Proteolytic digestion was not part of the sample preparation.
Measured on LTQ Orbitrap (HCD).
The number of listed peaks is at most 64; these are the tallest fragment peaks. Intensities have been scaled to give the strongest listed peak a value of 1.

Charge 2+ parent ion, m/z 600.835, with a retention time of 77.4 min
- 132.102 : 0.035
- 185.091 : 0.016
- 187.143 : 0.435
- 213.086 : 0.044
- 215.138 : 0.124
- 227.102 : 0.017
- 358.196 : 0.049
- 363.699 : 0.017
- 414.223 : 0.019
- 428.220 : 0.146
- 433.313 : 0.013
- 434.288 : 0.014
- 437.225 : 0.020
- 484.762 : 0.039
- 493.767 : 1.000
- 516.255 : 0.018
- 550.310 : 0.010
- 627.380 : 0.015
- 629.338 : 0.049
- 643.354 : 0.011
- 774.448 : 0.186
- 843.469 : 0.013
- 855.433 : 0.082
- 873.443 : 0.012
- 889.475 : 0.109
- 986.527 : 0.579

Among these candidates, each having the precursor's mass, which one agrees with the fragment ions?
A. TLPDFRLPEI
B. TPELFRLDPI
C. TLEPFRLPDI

Pick A, TLPDFRLPEI.

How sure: 0.99
Fragment assignments: {"132.102": "y1", "358.196": "y3", "627.380": "y5", "774.448": "y6", "889.475": "y7", "986.527": "y8", "493.767": "y8++", "550.310": "y9++", "215.138": "b2", "843.469": "b7", "484.762": "y8-H2O++", "187.143": "a2", "185.091": "int(PD-CO)", "213.086": "int(PD)", "227.102": "int(PE)", "516.255": "int(PDFR)", "629.338": "int(PDFRL)"}